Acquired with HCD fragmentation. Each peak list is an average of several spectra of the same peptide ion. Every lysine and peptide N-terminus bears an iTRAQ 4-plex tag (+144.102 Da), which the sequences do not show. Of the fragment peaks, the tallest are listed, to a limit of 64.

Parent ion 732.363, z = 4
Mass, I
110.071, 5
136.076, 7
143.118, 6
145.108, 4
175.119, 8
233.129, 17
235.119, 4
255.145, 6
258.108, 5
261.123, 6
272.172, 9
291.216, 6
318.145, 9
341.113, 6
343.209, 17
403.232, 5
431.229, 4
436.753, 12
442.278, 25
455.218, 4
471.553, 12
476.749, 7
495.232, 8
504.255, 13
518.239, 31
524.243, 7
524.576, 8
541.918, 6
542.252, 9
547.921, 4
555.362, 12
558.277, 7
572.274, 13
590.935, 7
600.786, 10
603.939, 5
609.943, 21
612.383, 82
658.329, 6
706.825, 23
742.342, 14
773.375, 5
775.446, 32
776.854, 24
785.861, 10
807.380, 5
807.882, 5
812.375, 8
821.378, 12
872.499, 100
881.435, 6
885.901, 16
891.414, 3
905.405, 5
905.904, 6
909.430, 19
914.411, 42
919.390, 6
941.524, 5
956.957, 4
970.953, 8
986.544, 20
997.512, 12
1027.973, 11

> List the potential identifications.
TGSGGPGNHPHGPDASAEGLNPYGLVAPR - 99%

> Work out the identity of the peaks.
* 872.499 = y8
* 612.383 = y6
* 914.411 = b19²⁺
* 775.446 = y7
* 442.278 = y4
* 776.854 = b16-H2O²⁺
* 706.825 = b14²⁺
* 609.943 = b19³⁺
* 986.544 = y9
* 909.430 = b9
* 233.129 = internal-PY-CO
* 343.209 = y3
* 885.901 = b18²⁺
* 742.342 = b15²⁺
* 572.274 = b11²⁺
* 504.255 = b5
* 555.362 = y5
* 436.753 = y8²⁺
* 471.553 = b14³⁺
* 821.378 = b17²⁺
* 1027.973 = b21²⁺
* 785.861 = b16²⁺
* 600.786 = b12²⁺
* 318.145 = internal-PYG
* 272.172 = y2
* 812.375 = b17-H2O²⁺
* 175.119 = y1
* 495.232 = b15³⁺
* 524.576 = b16³⁺ isotope
* 970.953 = b20²⁺
* 524.243 = b16³⁺
* 136.076 = Y immonium
* 590.935 = b18³⁺
* 261.123 = internal-PY
* 881.435 = a9
* 905.904 = b19-NH3²⁺
* 255.145 = y2-NH3
* 658.329 = b7
* 110.071 = H immonium
* 905.405 = b19-H2O²⁺
* 258.108 = internal-AEG
* 145.108 = cleaved tag
* 235.119 = internal-HP
* 547.921 = b17³⁺
* 455.218 = b9²⁺
* 431.229 = internal-PYGL
* 891.414 = b9-H2O

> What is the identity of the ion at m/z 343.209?
The annotation at m/z 343.209 is y3, which stands for the last 3 residues (APR), charge 1+.

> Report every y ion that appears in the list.
y1, y2, y3, y4, y5, y6, y7, y8 and y9.

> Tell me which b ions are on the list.
b5, b7, b9, b11, b12, b14, b15, b16, b17, b18, b19, b20 and b21.